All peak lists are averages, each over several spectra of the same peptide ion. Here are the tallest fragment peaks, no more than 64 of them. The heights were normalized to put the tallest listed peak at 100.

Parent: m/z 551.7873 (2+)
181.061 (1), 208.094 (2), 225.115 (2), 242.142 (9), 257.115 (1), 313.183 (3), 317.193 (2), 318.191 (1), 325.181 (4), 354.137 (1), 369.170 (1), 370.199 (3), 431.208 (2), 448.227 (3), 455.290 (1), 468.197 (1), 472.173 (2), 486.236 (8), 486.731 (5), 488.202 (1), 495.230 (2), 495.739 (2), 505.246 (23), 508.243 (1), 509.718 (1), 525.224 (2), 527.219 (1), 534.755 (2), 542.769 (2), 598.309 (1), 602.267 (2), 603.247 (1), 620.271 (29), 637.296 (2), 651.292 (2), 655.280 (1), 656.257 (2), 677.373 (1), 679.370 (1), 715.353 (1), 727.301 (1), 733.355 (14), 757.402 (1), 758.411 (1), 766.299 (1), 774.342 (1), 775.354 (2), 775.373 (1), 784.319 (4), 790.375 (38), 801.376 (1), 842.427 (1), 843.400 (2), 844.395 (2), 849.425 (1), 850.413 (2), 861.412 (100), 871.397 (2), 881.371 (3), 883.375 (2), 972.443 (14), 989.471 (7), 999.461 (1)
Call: LQAGLDGMAAR
Chance of being right: 99%
Mods: none; Matched intensity: 81%; Bond coverage: 8 of 10; Residues the ladder does not order: A9-R11
Annotation:
181.061 1 n/a
208.094 2 n/a
225.115 2 n/a
242.142 9 b2
257.115 1 n/a
313.183 3 b3
317.193 2 y3
318.191 1 y3 isotope
325.181 4 n/a
354.137 1 n/a
369.170 1 n/a
370.199 3 b4
431.208 2 y9²⁺
448.227 3 y4
455.290 1 n/a
468.197 1 n/a
472.173 2 n/a
486.236 8 y10-H2O²⁺
486.731 5 y10-NH3²⁺
488.202 1 n/a
495.230 2 y10²⁺
495.739 2 y10²⁺ isotope
505.246 23 y5
508.243 1 n/a
509.718 1 n/a
525.224 2 n/a
527.219 1 n/a
534.755 2 n/a
542.769 2 precursor-H2O²⁺
598.309 1 b6
602.267 2 y6-H2O
603.247 1 y6-NH3
620.271 29 y6
637.296 2 n/a
651.292 2 n/a
655.280 1 n/a
656.257 2 n/a
677.373 1 n/a
679.370 1 n/a
715.353 1 y7-H2O
727.301 1 n/a
733.355 14 y7
757.402 1 n/a
758.411 1 n/a
766.299 1 n/a
774.342 1 n/a
775.354 2 n/a
775.373 1 n/a
784.319 4 n/a
790.375 38 y8
801.376 1 n/a
842.427 1 n/a
843.400 2 y9-H2O
844.395 2 y9-NH3
849.425 1 n/a
850.413 2 n/a
861.412 100 y9
871.397 2 n/a
881.371 3 n/a
883.375 2 n/a
972.443 14 y10-NH3
989.471 7 y10
999.461 1 n/a

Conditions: This sample is of Zea mays origin. Fragmentation | CID.